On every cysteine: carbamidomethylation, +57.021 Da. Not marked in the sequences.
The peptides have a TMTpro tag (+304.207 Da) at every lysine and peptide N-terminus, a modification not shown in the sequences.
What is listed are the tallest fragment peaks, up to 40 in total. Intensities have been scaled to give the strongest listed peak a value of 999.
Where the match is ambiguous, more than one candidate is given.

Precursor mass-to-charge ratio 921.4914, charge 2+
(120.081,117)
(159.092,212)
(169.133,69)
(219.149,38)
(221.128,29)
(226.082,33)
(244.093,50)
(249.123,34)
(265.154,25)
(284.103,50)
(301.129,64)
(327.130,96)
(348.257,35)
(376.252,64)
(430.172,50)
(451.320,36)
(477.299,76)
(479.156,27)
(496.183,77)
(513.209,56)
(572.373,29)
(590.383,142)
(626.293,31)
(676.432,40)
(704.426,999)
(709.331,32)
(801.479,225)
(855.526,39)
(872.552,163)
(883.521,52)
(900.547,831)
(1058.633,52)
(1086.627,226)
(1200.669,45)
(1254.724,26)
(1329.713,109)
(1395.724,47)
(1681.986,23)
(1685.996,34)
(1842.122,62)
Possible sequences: {"ATLNPVWNETFVF": "99%"}
Modifications: only the fixed ones
Molecular formula: C82[13C]7H129N17[15N]2O23
Monoisotopic mass: 1840.9684 Da
Mass error: -0.1 ppm
Intensity explained: 84%
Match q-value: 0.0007
Protein's organism: Rattus norvegicus
Precursor neutral mass: 1840.968 Da
Specificity: one end was not made by the enzyme
Stretches of unproven order: T10-F11, V12-F13
Peak identities: y2 +VF (265.154), b1 +A (376.252), b2 +T (477.299), b3 +L (590.383), b4 +N (704.426), b5 +P (801.479), b6 +V (900.547), b7 +W (1086.627), b8 +N (1200.669), b9 +E (1329.713), b3-H2O (572.373), b6-NH3 (883.521), a1 (348.257), a4 (676.432), a6 (872.552), a7 (1058.633), TF-CO internal (221.128), NE-H2O internal (226.082), NE internal (244.093), TF internal (249.123), WN internal (301.129), WNE internal (430.172), PVWNE internal (626.293), F immonium (120.081), W immonium (159.092)

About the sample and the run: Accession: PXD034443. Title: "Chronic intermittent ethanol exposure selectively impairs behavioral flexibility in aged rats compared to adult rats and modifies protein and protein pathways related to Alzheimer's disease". Source species: Rattus norvegicus. Sample details: material: hippocampus; time: aged (70 weeks old at start); tmt mix: ethanol gavage and water gavage rats; fraction: 8. The protein sample was treated with trypsin for digestion. Note that the instrument was Q Exactive HF.